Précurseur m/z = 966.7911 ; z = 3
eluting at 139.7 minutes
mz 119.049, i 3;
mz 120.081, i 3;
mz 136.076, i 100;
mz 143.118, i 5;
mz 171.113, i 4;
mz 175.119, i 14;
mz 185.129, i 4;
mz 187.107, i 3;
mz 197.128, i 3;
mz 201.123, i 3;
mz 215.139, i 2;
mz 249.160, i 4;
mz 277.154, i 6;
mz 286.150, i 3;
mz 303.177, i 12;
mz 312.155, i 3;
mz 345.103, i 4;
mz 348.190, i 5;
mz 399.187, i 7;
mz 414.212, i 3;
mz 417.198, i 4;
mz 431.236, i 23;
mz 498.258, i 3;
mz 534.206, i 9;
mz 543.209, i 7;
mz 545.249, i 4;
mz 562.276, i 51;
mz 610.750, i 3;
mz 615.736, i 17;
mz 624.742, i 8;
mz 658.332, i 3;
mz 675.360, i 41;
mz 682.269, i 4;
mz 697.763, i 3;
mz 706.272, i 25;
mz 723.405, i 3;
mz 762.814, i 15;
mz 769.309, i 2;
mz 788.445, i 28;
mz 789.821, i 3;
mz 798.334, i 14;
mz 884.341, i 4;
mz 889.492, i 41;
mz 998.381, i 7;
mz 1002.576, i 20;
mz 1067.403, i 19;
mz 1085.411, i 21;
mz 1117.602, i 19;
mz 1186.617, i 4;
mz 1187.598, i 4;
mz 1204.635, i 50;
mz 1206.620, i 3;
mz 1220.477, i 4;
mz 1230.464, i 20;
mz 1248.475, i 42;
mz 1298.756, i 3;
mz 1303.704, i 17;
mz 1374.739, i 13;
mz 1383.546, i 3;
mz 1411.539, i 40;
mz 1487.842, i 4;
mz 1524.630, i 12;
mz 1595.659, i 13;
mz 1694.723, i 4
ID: (+27.99)-GDSGLSHSDNSYYLAVSDLTLLMQQR
Estimated probability: 30%
Competing matches: GDS(+27.99)GLSHSDNSYYLAVSDLTLLMQQR (prob. 20%)
Measured neutral mass: 2897.351 Da
Labelled peaks for the leading candidate: Y immonium at 136.076, internal GL-28 at 143.118, internal GL at 171.113, y1 at 175.119, internal LA at 185.129, internal VS at 187.107, internal LT-18 at 197.128, internal LS at 201.123, internal LT at 215.139, internal YL-28 at 249.160, internal YL at 277.154, y2-17 at 286.150, y2 at 303.177, b4 at 345.103, internal YLA at 348.190, y3-17 at 414.212, internal SDLT at 417.198, y3 at 431.236, b11-18^2+ at 534.206, b11^2+ at 543.209, y4-17 at 545.249, y4 at 562.276, b12-18^2+ at 615.736, b12^2+ at 624.742, y5-17 at 658.332, y5 at 675.360, b13-17^2+ at 697.763, b13^2+ at 706.272, b14^2+ at 762.814, b8 at 769.309, y6 at 788.445, b15-17^2+ at 789.821, b15^2+ at 798.334, b9 at 884.341, y7 at 889.492, b10 at 998.381, y8 at 1002.576, b11-18 at 1067.403, b11 at 1085.411, y9 at 1117.602, y10-18 at 1186.617, y10-17 at 1187.598, y10 at 1204.635, a12 at 1220.477, b12-18 at 1230.464, b12 at 1248.475, y11 at 1303.704, y12 at 1374.739, a13 at 1383.546, b13 at 1411.539, b14 at 1524.630, b15 at 1595.659, b16 at 1694.723

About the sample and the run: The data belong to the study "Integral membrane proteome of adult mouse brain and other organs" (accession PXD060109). The sample comes from Mus musculus. Sample details: genotype: wild type; material: kidney; extract: integral membrane fraction (carbonate-extracted); time: adult. Enzyme: trypsin.